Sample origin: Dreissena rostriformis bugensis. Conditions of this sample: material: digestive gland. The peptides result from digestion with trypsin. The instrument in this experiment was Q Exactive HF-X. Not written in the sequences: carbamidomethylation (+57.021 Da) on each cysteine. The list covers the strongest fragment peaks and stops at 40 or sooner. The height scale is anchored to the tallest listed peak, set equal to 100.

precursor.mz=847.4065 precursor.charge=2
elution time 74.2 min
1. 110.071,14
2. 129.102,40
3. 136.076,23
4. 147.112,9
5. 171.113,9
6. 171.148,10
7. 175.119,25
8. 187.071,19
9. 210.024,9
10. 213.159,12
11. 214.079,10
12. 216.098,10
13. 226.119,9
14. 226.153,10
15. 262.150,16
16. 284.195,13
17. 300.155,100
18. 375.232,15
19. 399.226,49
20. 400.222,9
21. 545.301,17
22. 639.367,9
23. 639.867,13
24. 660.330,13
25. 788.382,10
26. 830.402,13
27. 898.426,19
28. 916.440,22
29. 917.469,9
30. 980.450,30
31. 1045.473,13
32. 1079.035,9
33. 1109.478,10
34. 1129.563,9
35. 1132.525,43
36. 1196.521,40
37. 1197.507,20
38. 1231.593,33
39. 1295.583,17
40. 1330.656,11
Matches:
1. DAIVVSEGANTM[Oxidation]DISR (0.99)
Mass error: -0.2 ppm; Explained intensity: 60%; Bonds covered: 9 of 15; From protein: 2-hydroxyacyl-CoA lyase 1 (DPMN_064426, A0A9D4CDK3); Position in protein: 385-400; Precursor neutral mass: 1692.798 Da; Order taken from the database: D1-A2, G8-D13
Assignments:
1. 110.071,14 ?
2. 129.102,40 ?
3. 136.076,23 ?
4. 147.112,9 ?
5. 171.113,9 ?
6. 171.148,10 ?
7. 175.119,25 y1
8. 187.071,19 b2
9. 210.024,9 ?
10. 213.159,12 int IV
11. 214.079,10 ?
12. 216.098,10 int NT
13. 226.119,9 ?
14. 226.153,10 ?
15. 262.150,16 y2
16. 284.195,13 int AIV
17. 300.155,100 b3
18. 375.232,15 y3
19. 399.226,49 b4
20. 400.222,9 ?
21. 545.301,17 ?
22. 639.367,9 ?
23. 639.867,13 ?
24. 660.330,13 ?
25. 788.382,10 ?
26. 830.402,13 ?
27. 898.426,19 ?
28. 916.440,22 y9-CH4SO
29. 917.469,9 ?
30. 980.450,30 y9
31. 1045.473,13 ?
32. 1079.035,9 ?
33. 1109.478,10 y10
34. 1129.563,9 ?
35. 1132.525,43 y11-CH4SO
36. 1196.521,40 y11
37. 1197.507,20 ?
38. 1231.593,33 y12-CH4SO
39. 1295.583,17 y12
40. 1330.656,11 y13-CH4SO